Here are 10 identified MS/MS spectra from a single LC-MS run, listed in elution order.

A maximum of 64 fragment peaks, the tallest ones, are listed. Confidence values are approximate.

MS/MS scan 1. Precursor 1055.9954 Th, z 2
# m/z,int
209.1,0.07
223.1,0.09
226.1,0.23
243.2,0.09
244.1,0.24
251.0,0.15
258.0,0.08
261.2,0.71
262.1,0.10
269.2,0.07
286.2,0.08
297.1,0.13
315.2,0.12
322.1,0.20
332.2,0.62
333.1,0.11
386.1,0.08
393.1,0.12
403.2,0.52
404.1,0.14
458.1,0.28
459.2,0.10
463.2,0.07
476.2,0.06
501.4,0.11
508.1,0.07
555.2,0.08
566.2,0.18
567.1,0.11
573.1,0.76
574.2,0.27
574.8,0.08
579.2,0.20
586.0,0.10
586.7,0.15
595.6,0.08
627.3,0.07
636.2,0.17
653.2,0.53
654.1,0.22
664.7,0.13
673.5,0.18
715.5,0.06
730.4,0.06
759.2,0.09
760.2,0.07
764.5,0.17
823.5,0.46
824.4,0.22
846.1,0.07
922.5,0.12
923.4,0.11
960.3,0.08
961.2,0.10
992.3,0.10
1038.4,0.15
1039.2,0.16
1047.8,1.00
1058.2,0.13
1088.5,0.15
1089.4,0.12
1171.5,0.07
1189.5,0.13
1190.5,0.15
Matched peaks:
* 261.2 = y2 +NK
* 332.2 = y3 +A
* 403.2 = y4 +A
* 566.2 = y5 +Y
* 653.2 = y6 +S
* 823.5 = y8 +GI
* 922.5 = y9 +V
* 286.2 = b2 +ER
* 458.1 = b4 +GD
* 573.1 = b5 +D
* 759.2 = b6 +W
* 960.3 = b8 +SN
* 1088.5 = b9 +Q
* 1189.5 = b10 +T
* 673.5 = b12++ +VG
* 243.2 = y2-H2O
* 244.1 = y2-NH3
* 386.1 = y4-NH3
* 269.2 = b2-NH3
* 555.2 = b5-H2O
* 1171.5 = b10-H2O
* 258.0 = a2
* 315.2 = a3 or y3-NH3
* 1047.8 = parent-NH3++
* 404.1 = y4 13C
* 459.2 = b4 13C
* 574.2 = b5 13C
* 654.1 = y6 13C
* 824.4 = y8 13C
* 1089.4 = b9 13C
Assignment: ERGDDWSNQTVGISYAANK
ID confidence: 0.99

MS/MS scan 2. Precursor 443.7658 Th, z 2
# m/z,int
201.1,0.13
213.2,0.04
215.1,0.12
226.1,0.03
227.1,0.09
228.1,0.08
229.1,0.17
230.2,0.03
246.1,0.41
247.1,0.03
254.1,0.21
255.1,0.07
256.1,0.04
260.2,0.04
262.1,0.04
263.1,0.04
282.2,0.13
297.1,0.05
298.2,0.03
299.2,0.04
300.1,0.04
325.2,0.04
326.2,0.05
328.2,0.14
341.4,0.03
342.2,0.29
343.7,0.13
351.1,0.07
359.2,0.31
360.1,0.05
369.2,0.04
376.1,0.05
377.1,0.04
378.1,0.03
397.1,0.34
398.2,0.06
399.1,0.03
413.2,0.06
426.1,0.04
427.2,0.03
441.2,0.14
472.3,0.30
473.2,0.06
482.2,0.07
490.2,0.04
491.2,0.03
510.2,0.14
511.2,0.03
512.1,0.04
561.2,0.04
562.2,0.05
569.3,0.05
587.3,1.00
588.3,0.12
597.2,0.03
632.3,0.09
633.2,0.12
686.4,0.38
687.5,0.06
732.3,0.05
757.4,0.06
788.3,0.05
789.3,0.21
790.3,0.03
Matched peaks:
* 246.1 = y2 +VK
* 359.2 = y3 +L
* 472.3 = y4 +L
* 587.3 = y5 +D
* 686.4 = y6 +V
* 343.7 = y6++
* 757.4 = y7 +A
* 201.1 = b2 +EA
* 300.1 = b3 +V
* 229.1 = y2-NH3
* 342.2 = y3-NH3
* 282.2 = b3-H2O
* 397.1 = b4-H2O
* 510.2 = b5-H2O
* 360.1 = y3 13C
* 398.2 = b4-H2O 13C
* 473.2 = y4 13C
* 511.2 = b5-H2O 13C
* 588.3 = y5 13C
* 687.5 = y6 13C
Assignment: EAVDLLVK
ID confidence: 0.99

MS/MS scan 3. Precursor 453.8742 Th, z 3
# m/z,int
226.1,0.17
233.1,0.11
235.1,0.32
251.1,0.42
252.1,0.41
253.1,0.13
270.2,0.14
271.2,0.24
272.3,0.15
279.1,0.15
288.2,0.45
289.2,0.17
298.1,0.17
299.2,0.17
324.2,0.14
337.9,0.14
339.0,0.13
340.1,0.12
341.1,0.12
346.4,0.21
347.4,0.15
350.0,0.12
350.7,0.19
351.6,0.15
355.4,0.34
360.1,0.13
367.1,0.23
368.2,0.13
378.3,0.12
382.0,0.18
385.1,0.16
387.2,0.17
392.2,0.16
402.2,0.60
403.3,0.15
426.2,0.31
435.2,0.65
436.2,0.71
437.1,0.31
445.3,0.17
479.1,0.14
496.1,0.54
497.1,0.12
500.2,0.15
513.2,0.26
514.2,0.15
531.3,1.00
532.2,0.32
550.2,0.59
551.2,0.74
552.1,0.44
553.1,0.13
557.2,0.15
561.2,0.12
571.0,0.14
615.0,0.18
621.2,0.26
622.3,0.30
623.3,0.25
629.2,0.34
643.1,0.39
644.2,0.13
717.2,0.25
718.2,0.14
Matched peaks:
* 288.2 = y2 +LR
* 402.2 = y3 +N
* 531.3 = y4 +E
* 717.2 = y5 +W
* 367.1 = b3 +NHD
* 496.1 = b4 +E
* 643.1 = b5 +F
* 270.2 = y2-H2O
* 513.2 = y4-H2O
* 403.3 = y3 13C
* 497.1 = b4 13C
* 532.2 = y4 13C
* 644.2 = b5 13C
* 718.2 = y5 13C
Assignment: NHDEFWENLR
ID confidence: 0.99

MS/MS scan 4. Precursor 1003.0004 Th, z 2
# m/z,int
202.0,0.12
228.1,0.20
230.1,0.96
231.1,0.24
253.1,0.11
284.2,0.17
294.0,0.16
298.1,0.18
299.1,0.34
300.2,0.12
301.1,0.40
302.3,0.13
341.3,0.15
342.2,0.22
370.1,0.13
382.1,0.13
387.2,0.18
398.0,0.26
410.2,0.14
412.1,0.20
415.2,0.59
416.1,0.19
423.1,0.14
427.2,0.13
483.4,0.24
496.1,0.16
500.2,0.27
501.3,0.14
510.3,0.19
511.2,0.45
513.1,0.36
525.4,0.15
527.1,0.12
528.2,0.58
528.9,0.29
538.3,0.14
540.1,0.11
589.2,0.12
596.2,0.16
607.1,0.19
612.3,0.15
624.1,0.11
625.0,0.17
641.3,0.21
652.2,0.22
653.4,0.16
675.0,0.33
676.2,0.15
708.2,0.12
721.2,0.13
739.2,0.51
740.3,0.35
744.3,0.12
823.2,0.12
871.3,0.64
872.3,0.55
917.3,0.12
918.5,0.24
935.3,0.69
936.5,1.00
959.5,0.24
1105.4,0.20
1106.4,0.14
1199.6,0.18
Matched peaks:
* 294.0 = y2 +M[Oxidation]K
* 423.1 = y3 +E
* 538.3 = y4 +D
* 652.2 = y5 +N
* 739.2 = y6 +S
* 935.3 = y8 +PV
* 1105.4 = y10 +GL
* 230.1 = b2 +TQ
* 301.1 = b3 +A
* 415.2 = b4 +N
* 528.2 = b5 +I
* 641.3 = b6 +L
* 721.2 = y6-H2O
* 917.3 = y8-H2O
* 398.0 = b4-NH3
* 510.3 = b5-H2O
* 511.2 = b5-NH3
* 202.0 = a2
* 387.2 = a4
* 500.2 = a5
* 416.1 = b4 13C
* 1106.4 = y10 13C
Assignment: TQANILTGTGLPVSNDEM[Oxidation]K
ID confidence: 0.99

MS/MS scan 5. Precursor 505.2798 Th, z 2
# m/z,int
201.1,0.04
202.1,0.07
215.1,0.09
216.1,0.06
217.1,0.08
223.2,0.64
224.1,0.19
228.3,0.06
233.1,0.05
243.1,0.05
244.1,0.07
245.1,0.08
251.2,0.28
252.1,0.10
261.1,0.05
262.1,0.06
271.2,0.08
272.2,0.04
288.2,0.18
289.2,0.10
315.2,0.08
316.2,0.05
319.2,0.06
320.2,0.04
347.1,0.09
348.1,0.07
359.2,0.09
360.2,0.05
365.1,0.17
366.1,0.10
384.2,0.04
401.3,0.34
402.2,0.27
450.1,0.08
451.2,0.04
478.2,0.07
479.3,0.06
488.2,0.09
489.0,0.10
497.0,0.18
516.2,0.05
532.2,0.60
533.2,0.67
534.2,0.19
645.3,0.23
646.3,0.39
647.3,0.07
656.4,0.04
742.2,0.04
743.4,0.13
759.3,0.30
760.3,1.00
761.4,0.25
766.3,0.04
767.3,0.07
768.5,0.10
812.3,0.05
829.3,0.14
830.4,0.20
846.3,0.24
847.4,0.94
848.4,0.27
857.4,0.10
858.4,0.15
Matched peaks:
* 288.2 = y2 +LR
* 401.3 = y3 +I
* 532.2 = y4 +M
* 645.3 = y5 +L
* 759.3 = y6 +N
* 846.3 = y7 +S
* 251.2 = b2 +YS
* 365.1 = b3 +N
* 478.2 = b4 +L
* 384.2 = y3-NH3
* 829.3 = y7-NH3
* 233.1 = b2-H2O
* 347.1 = b3-H2O
* 223.2 = a2
Assignment: YSNLMILR
ID confidence: 0.99

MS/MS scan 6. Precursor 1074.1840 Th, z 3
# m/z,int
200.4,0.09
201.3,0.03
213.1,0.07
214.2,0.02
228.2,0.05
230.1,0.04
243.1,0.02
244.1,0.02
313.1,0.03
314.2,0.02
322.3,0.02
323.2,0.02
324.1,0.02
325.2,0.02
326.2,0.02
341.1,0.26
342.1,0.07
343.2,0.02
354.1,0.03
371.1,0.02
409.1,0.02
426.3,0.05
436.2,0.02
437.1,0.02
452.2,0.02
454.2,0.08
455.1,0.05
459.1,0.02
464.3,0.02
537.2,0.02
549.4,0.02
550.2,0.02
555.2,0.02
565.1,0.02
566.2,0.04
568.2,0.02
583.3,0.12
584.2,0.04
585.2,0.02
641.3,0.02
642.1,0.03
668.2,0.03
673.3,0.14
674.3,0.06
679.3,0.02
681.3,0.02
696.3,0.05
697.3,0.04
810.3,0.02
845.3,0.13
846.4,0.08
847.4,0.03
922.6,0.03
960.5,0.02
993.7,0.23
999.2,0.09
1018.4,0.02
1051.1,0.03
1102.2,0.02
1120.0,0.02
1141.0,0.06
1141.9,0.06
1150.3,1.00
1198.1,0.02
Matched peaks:
* 322.3 = y2 +FR
* 459.1 = y3 +H
* 230.1 = y3++
* 673.3 = y5 +TI
* 845.3 = y7 +GD
* 228.2 = b2 +NL
* 341.1 = b6++
* 674.3 = y5 13C
* 846.4 = y7 13C
Assignment: NLPDQLELPTDYSRPAEPSHDGDTIHFR
ID confidence: 0.90

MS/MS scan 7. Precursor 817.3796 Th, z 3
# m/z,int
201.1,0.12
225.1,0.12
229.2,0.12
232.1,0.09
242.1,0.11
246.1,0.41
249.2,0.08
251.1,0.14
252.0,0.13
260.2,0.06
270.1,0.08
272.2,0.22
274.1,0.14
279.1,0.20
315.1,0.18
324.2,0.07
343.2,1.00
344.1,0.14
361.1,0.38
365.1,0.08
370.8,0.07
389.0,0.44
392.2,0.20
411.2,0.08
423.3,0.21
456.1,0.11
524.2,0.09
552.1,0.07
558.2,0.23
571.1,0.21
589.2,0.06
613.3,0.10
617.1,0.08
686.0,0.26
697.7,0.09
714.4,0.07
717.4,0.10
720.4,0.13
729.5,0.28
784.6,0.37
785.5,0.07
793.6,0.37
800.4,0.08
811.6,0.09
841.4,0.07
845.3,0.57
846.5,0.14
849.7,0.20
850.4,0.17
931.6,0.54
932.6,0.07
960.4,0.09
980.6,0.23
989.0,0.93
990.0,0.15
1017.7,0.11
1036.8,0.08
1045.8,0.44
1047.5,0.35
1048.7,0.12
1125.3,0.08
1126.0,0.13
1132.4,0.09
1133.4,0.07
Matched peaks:
* 260.2 = y2 +LK
* 558.2 = y5 +PNS
* 714.4 = y6 +R
* 845.3 = y7 +M
* 423.3 = y7++
* 960.4 = y8 +D
* 1047.5 = y9 +S
* 524.2 = y9++
* 617.1 = y10++ +W
* 686.0 = y11++ +H
* 729.5 = y12++ +S
* 793.6 = y13++ +Q
* 849.7 = y14++ +I
* 931.6 = y15++ +Y
* 989.0 = y16++ +D
* 1045.8 = y17++ +L
* 1126.0 = y18++ +C[Carbamidomethyl]
* 201.1 = b2 +EA
* 361.1 = b3 +C[Carbamidomethyl]
* 589.2 = b5 +LD
* 242.1 = y2-H2O
* 720.4 = y12-H2O++
* 343.2 = b3-H2O
* 456.1 = b4-H2O
* 571.1 = b5-H2O
* 811.6 = parent-H2O+++
* 846.5 = y7 13C
* 1048.7 = y9 13C
Assignment: EAC[Carbamidomethyl]LDYIQSHWSDMRPNSLK
ID confidence: 0.99

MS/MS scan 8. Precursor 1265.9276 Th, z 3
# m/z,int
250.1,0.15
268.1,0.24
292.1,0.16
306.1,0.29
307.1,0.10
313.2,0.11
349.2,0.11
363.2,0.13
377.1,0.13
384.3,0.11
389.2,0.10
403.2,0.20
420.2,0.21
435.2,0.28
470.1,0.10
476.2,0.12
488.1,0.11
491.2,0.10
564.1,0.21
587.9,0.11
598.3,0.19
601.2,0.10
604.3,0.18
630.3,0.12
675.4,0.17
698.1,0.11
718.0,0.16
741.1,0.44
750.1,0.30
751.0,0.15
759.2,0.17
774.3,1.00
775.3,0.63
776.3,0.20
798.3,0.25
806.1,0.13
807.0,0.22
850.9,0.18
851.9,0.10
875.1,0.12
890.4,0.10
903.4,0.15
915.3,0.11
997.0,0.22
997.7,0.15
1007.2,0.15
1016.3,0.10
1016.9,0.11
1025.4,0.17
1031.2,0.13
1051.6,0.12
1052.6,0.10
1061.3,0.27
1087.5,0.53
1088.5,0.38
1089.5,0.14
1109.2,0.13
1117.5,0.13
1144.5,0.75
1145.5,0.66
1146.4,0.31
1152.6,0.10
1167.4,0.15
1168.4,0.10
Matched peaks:
* 306.1 = y2 +MR
* 435.2 = y3 +E
* 564.1 = y4 +E
* 774.3 = y6 +PL
* 903.4 = y7 +E
* 1087.5 = y9 +PS
* 1144.5 = y10 +G
* 1117.5 = b11
* 850.9 = b17++
* 1152.6 = b23++
* 601.2 = b6-NH3
* 1051.6 = b21-H2O++
* 292.1 = a3
* 775.3 = y6 13C
* 1088.5 = y9 13C
* 1145.5 = y10 13C
Assignment: AM[Oxidation]TNLASHSTSNPTSIAQYGAIAAYNGPSEPLEEMR
ID confidence: 0.90

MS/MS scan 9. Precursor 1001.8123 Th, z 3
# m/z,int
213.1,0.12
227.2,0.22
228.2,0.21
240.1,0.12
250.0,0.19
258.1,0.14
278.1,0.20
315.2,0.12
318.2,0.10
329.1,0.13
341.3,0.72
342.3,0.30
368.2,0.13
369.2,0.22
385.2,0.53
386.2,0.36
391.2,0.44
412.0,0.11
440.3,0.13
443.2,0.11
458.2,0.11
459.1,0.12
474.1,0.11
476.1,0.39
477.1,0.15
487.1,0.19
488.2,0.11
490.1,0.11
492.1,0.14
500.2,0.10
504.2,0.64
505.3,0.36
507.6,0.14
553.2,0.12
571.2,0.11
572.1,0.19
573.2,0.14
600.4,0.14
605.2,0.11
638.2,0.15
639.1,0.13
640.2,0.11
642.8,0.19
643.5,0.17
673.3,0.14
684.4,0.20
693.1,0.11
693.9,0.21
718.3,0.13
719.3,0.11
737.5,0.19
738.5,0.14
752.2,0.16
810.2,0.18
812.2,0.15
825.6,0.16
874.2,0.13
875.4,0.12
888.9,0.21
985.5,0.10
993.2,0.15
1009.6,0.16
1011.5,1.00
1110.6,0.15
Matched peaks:
* 318.2 = y3 +GNK
* 490.1 = y5 +GD
* 258.1 = b3 +EGA
* 500.2 = b5 +EI
* 571.2 = b6 +A
* 684.4 = b7 +L
* 812.2 = b8 +Q
* 240.1 = b3-H2O
* 369.2 = b4-H2O
* 553.2 = b6-H2O
Assignment: EGAEIALQPENVAEQASAQEISTFGDGNK
ID confidence: 0.90

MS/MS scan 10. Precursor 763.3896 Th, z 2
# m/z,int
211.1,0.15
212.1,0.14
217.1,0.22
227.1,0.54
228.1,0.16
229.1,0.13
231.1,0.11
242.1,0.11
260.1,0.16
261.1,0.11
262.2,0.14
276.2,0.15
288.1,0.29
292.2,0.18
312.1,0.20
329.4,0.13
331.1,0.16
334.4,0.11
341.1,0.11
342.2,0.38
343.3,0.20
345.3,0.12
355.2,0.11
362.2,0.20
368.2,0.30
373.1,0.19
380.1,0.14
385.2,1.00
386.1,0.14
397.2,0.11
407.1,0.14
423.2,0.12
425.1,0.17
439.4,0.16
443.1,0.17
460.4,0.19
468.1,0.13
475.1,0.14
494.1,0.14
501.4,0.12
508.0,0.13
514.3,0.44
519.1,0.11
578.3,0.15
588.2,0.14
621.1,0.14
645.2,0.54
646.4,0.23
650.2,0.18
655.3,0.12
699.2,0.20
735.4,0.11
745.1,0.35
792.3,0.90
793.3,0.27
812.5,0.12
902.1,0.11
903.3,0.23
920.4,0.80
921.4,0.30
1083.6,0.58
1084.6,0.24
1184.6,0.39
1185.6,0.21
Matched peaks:
* 288.1 = y2 +LR
* 385.2 = y3 +P
* 514.3 = y4 +E
* 645.2 = y5 +M
* 792.3 = y6 +F
* 920.4 = y7 +Q
* 1083.6 = y8 +Y
* 1184.6 = y9 +T
* 650.2 = y10++ +D
* 227.1 = b2 +LI
* 342.2 = b3 +D
* 443.1 = b4 +T
* 368.2 = y3-NH3
* 425.1 = b4-H2O
* 588.2 = b5-H2O
* 578.3 = a5
* 386.1 = y3 13C
* 646.4 = y5 13C
* 793.3 = y6 13C
* 921.4 = y7 13C
* 1084.6 = y8 13C
* 1185.6 = y9 13C
Assignment: LIDTYQFMEPLR
ID confidence: 0.99

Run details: The sample was prepared from Bacillus subtilis subsp. subtilis NCIB 3610 = ATCC 6051 = DSM 10. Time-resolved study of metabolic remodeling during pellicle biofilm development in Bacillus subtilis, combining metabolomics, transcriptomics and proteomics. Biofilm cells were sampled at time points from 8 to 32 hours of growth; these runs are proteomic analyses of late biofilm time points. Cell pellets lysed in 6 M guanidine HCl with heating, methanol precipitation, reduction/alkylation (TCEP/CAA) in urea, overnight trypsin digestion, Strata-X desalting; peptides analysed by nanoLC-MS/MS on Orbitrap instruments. The sample: strain: NCIB 3610; material: pellicle biofilm cells; time: 32 h. The enzyme used for digestion was trypsin. Peptide fragmentation: HCD. Fragment masses are of low resolution, good to about 0.5 m/z.